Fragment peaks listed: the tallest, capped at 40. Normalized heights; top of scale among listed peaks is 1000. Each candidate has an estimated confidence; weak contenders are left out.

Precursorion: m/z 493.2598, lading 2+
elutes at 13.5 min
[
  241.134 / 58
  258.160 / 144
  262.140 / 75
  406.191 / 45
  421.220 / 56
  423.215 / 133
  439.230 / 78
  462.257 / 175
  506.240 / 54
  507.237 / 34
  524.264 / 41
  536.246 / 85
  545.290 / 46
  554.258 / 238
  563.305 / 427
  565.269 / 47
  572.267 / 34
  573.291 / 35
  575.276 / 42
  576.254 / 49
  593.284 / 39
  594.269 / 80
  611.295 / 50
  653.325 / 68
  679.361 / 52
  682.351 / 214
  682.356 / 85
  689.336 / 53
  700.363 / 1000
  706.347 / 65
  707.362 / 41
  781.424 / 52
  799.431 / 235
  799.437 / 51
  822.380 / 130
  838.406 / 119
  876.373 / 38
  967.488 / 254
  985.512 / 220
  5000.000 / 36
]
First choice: WVHTSIDK
Certainty: 0.99
Close rivals: none found
Molecular formula: C45H68N12O13 | Matched intensity: 61% | Cleavages seen: 6 of 7 | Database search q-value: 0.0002 | Observed mass: 984.505 Da | Residues whose order the peaks leave open: D7-K8
What each peak is:
262.140 y2
462.257 y4
563.305 y5
700.363 y6
799.431 y7
423.215 b3
524.264 b4
611.295 b5
545.290 y5-H2O
682.351 y6-H2O
781.424 y7-H2O
593.284 b5-H2O
258.160 a2
985.512 precursor
439.230 internal HTSI

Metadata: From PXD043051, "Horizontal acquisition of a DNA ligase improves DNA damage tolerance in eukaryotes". Source organism: Adineta vaga. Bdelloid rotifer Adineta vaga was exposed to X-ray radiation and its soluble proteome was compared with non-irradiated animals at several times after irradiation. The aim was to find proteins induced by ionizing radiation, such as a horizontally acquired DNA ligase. Sample details: material: whole animal soluble protein extract. The sample was digested using trypsin. Instrument for these spectra: timsTOF Pro.